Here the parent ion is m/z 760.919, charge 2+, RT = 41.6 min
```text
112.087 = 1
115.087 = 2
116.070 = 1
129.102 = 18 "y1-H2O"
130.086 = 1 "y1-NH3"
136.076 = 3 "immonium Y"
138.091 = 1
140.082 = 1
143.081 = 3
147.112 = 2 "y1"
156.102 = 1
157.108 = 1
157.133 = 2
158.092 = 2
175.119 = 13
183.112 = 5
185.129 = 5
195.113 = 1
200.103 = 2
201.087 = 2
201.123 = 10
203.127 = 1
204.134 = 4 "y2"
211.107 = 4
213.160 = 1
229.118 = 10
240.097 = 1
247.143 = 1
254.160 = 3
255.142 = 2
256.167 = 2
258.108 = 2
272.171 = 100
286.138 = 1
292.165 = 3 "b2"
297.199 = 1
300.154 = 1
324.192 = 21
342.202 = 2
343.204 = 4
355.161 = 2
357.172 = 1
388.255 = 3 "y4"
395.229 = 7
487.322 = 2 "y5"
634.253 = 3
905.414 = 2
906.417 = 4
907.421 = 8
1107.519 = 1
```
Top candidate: YKEQDTGLVVLAGK (confidence 0.90)
Modifications: none
Theoretical neutral mass: 1519.8246 Da
Matched intensity: 13%
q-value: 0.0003
Order not shown by the fragments: Y1-K2, E3-V9, L11-A12

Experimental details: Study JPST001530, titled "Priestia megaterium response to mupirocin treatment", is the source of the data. In terms of species, the sample is from Priestia megaterium NBRC 15308 = ATCC 14581. The sample: strain: NBRC 15308 (ATCC 14581). enzyme=trypsin. MS/MS acquired on Q Exactive.